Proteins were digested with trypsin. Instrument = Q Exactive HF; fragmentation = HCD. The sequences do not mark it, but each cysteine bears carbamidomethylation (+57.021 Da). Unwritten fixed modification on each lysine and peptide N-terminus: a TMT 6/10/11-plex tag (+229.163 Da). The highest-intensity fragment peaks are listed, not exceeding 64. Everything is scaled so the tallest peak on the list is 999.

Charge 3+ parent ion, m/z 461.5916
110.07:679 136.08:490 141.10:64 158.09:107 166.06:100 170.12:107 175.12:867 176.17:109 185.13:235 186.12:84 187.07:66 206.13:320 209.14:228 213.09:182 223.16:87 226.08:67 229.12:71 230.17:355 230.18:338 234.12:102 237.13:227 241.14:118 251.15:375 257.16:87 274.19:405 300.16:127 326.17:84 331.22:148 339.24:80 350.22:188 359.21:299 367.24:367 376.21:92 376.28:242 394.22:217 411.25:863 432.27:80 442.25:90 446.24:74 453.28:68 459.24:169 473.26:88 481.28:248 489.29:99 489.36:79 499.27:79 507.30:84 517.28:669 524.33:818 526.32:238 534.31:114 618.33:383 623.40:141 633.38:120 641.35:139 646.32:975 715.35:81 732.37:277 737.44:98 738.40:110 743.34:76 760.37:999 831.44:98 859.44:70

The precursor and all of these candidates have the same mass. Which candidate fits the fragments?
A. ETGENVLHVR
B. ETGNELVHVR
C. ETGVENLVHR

Best fit: A

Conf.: firm, 99%
Fragment assignments: 760.37 b5 | 646.32 b4 | 175.12 y1 | 411.25 y3 | 524.33 y4 | 110.07 immonium H | 517.28 b3 | 274.19 y2 | 618.33 a4 | 251.15 int LH | 230.17 whole tag | 206.13 y3^2 | 359.21 b1 | 732.37 a5 | 209.14 int HV-CO | 237.13 int HV | 394.22 y3-NH3 | 350.22 int VLH | 331.22 a1 | 623.40 y5 | 158.09 y1-NH3 | 489.29 a3 | 831.44 a6 | 737.44 y6 | 442.25 b2-H2O | 223.16 int LH-CO | 257.16 y2-NH3 | 507.30 y4-NH3 | 432.27 a2 | 499.27 b3-H2O | 743.34 b5-NH3 | 859.44 b6 | 187.07 int GE